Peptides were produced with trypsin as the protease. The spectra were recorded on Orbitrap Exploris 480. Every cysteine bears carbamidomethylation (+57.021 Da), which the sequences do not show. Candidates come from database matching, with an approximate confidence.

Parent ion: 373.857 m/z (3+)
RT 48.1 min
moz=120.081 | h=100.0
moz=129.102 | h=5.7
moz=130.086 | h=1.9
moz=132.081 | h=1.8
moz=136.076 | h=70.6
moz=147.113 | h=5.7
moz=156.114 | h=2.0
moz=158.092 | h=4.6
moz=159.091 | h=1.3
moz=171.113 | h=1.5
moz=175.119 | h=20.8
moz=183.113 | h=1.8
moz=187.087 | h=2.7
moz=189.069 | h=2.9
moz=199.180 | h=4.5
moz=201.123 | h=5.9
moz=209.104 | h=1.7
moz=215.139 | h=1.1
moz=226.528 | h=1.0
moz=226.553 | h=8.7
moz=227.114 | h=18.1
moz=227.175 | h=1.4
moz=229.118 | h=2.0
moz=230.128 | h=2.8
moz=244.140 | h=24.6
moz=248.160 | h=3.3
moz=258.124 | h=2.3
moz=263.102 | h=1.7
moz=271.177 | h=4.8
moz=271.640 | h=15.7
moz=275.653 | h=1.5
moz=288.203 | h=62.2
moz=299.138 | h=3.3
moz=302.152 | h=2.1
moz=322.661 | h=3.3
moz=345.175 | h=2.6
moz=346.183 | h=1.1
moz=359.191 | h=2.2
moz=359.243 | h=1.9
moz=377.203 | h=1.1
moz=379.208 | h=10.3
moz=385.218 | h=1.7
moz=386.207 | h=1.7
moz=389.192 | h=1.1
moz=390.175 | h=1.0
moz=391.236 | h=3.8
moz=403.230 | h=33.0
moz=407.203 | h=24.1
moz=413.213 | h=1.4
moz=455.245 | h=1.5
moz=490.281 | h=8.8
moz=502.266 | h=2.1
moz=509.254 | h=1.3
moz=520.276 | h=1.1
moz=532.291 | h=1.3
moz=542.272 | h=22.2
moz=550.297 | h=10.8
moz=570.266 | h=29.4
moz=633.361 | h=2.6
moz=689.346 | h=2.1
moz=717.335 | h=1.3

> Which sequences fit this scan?
SRYYFDLR
Probability correct: 0.99

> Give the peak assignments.
- 120.081: Imm-F
- 136.076: Imm-Y
- 288.203: y2
- 403.230: y3
- 570.266: b4
- 244.140: b2
- 407.203: b3
- 542.272: a4
- 175.119: y1
- 227.114: b2-NH3
- 550.297: y4
- 379.208: a3
- 201.123: int. DL-CO
- 271.177: y2-NH3
- 158.092: y1-NH3
- 229.118: int. DL
- 263.102: int. FD
- 386.207: y3-NH3
- 385.218: y3-H2O
- 275.653: y4 2+
- 532.291: y4-H2O
- 717.335: b5
- 389.192: b3-H2O
- 390.175: b3-NH3

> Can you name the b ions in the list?
b2, b3, b4 and b5.

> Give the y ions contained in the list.
y1, y2, y3 and y4.